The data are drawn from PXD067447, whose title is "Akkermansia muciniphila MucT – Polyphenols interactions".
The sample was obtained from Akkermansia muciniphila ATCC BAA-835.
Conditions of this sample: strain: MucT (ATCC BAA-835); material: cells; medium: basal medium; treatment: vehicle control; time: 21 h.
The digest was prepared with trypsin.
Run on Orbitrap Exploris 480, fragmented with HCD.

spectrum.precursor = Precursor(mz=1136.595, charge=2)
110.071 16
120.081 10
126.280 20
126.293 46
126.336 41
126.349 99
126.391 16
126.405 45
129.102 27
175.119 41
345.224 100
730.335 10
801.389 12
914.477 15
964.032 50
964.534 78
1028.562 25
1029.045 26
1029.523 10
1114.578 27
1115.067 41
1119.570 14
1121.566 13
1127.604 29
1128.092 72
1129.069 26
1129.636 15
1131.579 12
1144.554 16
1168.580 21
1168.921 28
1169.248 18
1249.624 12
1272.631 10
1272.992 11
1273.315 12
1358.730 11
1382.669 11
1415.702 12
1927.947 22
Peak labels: 175.119 (y1 +R), 345.224 (y3 +AV), 1358.730 (y12), 964.032 (y17++), 1028.562 (y18++ +E), 730.335 (b6), 801.389 (b7 +A), 1144.554 (b10 +LTE), 1272.631 (b11 +Q), 1927.947 (b17), 1127.604 (prec-H2O++), 1128.092 (prec-NH3++), 964.534 (y17++ M+1)
What it could be:
1) SEEVREALTEQLNTIVDAVR (probable)
Calculated monoisotopic mass: 2271.1707 Da; Cleavages seen: 9 of 19; Species: Akkermansia muciniphila